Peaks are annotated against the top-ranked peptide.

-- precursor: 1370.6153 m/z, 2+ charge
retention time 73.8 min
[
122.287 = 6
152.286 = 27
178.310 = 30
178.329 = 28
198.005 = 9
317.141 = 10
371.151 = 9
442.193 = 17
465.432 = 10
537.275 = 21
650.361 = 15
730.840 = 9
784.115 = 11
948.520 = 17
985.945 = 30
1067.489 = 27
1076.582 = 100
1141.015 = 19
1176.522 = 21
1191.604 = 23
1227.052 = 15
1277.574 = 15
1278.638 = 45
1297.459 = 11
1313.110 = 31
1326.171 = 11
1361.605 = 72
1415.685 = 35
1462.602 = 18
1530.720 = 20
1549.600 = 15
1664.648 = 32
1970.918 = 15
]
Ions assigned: 537.275 = y4+, 650.361 = y5+, 948.520 = y8+, 1076.582 = y10+, 1191.604 = y11+, 1278.638 = y12+, 1415.685 = y13+, 1530.720 = y14+, 1970.918 = y18+, 985.945 = y18++, 1067.489 = y19++, 1141.015 = y20++, 1176.522 = y21++, 1227.052 = y22++, 1277.574 = y23++, 1313.110 = y24++, 1462.602 = b13+, 1549.600 = b14+, 1664.648 = b15+, 371.151 = b4-H2O+, 442.193 = b5-H2O+, 1361.605 = parent-H2O++
Candidate: DATTAFYGGYYDHSN[+0.9840]GAANLLAQYR (99%)
Modifications: deamidation on N15
Monoisotopic mass: 2739.2201 Da
Bonds covered: 15 of 24
Precursor neutral mass: 2739.216 Da
Order not shown by the fragments: G8-Y11, G16-A17, A18-L20, A22-R25

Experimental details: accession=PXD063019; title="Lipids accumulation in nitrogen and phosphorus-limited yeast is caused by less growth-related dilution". Species listed for the study: Yarrowia lipolytica and Rhodotorula toruloides. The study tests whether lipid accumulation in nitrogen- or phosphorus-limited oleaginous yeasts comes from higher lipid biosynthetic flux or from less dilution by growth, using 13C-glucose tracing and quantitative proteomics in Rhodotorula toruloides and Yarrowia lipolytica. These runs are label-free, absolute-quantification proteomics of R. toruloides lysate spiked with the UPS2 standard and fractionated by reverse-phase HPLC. The sample: strain: IFO0880; material: cells; method: label-free data-dependent acquisition, Orbitrap Fusion Lumos. Cleaved with trypsin. Which fragmentation method? HCD.